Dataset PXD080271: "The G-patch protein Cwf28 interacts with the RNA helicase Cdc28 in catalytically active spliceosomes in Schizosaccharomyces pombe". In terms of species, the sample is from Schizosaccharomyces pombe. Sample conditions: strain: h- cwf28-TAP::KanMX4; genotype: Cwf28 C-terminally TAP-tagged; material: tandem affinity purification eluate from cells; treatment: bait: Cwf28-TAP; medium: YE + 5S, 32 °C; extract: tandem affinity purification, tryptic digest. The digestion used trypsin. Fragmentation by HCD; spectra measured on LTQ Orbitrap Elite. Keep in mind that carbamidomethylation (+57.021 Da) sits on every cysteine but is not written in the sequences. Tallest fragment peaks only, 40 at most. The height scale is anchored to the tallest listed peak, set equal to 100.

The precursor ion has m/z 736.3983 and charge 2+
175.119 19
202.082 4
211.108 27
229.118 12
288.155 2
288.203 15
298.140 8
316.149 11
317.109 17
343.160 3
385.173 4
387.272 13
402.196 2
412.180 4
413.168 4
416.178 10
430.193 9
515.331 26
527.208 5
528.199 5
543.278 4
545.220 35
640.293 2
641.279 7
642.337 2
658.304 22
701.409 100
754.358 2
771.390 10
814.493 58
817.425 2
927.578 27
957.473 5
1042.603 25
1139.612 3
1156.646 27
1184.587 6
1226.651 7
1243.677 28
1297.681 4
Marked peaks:
- y1, 175.119
- y2, 288.203
- y3, 387.272
- y4, 515.331
- y5, 701.409
- y6, 814.493
- y7, 927.578
- y8, 1042.603
- y9, 1156.646
- y10, 1243.677
- b2, 229.118
- b3, 316.149
- b4, 430.193
- b5, 545.220
- b6, 658.304
- b7, 771.390
- b8, 957.473
- b10, 1184.587
- b11, 1297.681
- y9-NH3, 1139.612
- y10-NH3, 1226.651
- b2-H2O, 211.108
- b3-H2O, 298.140
- b4-H2O, 412.180
- b4-NH3, 413.168
- b5-H2O, 527.208
- b5-NH3, 528.199
- b6-H2O, 640.293
- b6-NH3, 641.279
- b7-NH3, 754.358
- a3, 288.155
- a4, 402.196
- int SN, 202.082
- int SND, 317.109
- int NDL, 343.160
- int VSND, 416.178
Best candidate: [+42.0106]-SVSNDLIWQVIR
Chance of being right: 0.99
Not ruled out: n/a
Modified residues: acetylation on the N-terminus | Monoisotopic mass: 1470.7831 Da | Explained intensity: 98% | Bond coverage: 10 of 11 | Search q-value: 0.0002 | Source protein: Large ribosomal subunit protein eL28 (rpl44, O14069) | Location: 2-13 | Stretches of unproven order: S1-V2